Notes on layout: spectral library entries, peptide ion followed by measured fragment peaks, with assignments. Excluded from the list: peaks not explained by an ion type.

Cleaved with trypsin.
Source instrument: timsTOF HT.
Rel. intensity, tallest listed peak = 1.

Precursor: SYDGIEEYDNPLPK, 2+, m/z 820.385
223.111 0.039 a2; 244.168 0.070 y2; 366.125 0.093 b3; 405.143 0.053 b4-H2O
423.152 0.129 b4; 454.306 0.138 y4; 508.242 0.381 a5; 518.224 0.184 b5-H2O
536.233 0.271 b5; 568.342 0.052 y5; 637.286 0.090 a6; 647.265 0.043 b6-H2O
665.278 0.137 b6; 683.378 0.197 y6; 695.339 0.079 y12^2; 695.836 0.081 y12^2+i
766.331 0.038 a7; 776.316 0.075 b7-H2O; 794.323 0.151 b7; 811.375 0.098 precursor-H2O^2
846.439 0.331 y7; 975.481 0.367 y8; 1072.409 0.037 b9; 1086.501 0.070 y9-H2O
1104.521 0.699 y9; 1186.456 0.056 b10; 1274.625 0.060 y11; 1371.640 0.075 y12-H2O
1389.651 0.104 y12; 1639.752 1.000 precursor
P(correct): 99%

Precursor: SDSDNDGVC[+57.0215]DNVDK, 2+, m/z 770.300
262.137 0.020 y2; 290.102 0.018 b3; 387.111 0.029 b4-H2O; 405.121 0.071 b4
432.133 0.027 DSDN internal; 475.252 0.026 y4; 502.145 0.020 b5-NH3; 519.167 0.026 b5
568.234 0.032 y10^2; 590.279 0.086 y5; 616.188 0.042 b6-H2O; 634.197 0.057 b6
669.270 0.162 y12^2; 673.195 0.081 b7-H2O; 691.217 0.041 b7; 750.310 0.310 y6
772.274 0.015 b8-H2O; 773.257 0.063 b8-NH3; 790.285 0.042 b8; 849.375 0.046 y7
906.400 0.157 y8; 1021.422 0.033 y9; 1022.432 0.041 y9+i; 1135.469 0.057 y10
1136.481 0.020 y10+i; 1250.480 0.015 y11; 1319.507 0.047 y12-H2O; 1539.591 1.000 precursor
P(correct): 99%

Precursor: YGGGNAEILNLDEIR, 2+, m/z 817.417
417.244 0.276 y3; 432.150 0.301 b5-NH3; 449.179 0.325 b5; 492.222 0.124 a6
503.188 0.672 b6-NH3; 520.214 0.375 b6; 532.275 0.456 y4; 631.245 0.169 b7-H2O
632.233 0.632 b7-NH3; 645.358 0.477 y5; 649.259 0.588 b7; 707.370 0.131 y13^2
734.347 0.227 a8; 744.328 0.147 b8-H2O; 759.404 1.000 y6; 762.344 0.556 b8
857.421 0.139 b9-H2O; 858.399 0.124 b9-NH3; 872.484 0.989 y7; 875.425 0.116 b9
985.566 0.985 y8; 1097.594 0.077 y9-NH3; 1114.609 0.696 y9; 1185.639 0.143 y10
1452.744 0.148 y14-H2O; 1470.775 0.169 y14
P(correct): 99%

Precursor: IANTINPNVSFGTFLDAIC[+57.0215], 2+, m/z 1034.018
382.210 0.398 b4-H2O; 485.310 0.153 a5; 495.290 0.317 b5-H2O; 513.310 0.257 b5
609.329 0.136 b6-H2O; 610.324 0.223 b6-NH3; 627.348 1.000 b6; 738.348 0.132 y6
821.389 0.267 y7-H2O; 839.391 0.242 y7; 919.499 0.207 b9-H2O; 920.476 0.121 b9-NH3
937.508 0.535 b9; 1024.546 0.333 b10; 1130.511 0.332 y10; 1228.633 0.098 b12
1311.659 0.148 b13-H2O; 1440.663 0.199 y13; 1571.827 0.127 b15-H2O; 1704.864 0.435 b16
1758.882 0.207 b17-NH3; 1775.889 0.458 b17; 1888.990 0.222 b18
P(correct): 99%

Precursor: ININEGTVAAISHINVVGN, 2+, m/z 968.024
289.154 0.039 y3; 341.219 0.039 b3; 455.258 0.029 b4; 584.310 0.077 b5
724.365 0.047 b7-H2O; 742.374 0.059 b7; 774.420 0.060 b15^2; 839.436 0.165 y8
892.992 0.029 b18-H2O^2; 894.451 0.028 b9-H2O; 912.478 0.064 b9; 952.514 0.081 y9
959.021 0.033 precursor-H2O^2; 959.521 0.107 precursor-NH3^2; 1023.552 0.055 y10; 1024.552 0.064 y10+i
1094.594 0.166 y11; 1193.653 0.032 y12; 1547.822 0.099 b15; 1594.810 0.036 y16
1628.862 0.109 b16-H2O; 1646.894 0.306 b16; 1689.897 0.048 y17-H2O; 1727.935 0.109 b17-H2O
1745.969 0.269 b17; 1802.984 0.082 b18; 1935.037 1.000 precursor
P(correct): 99%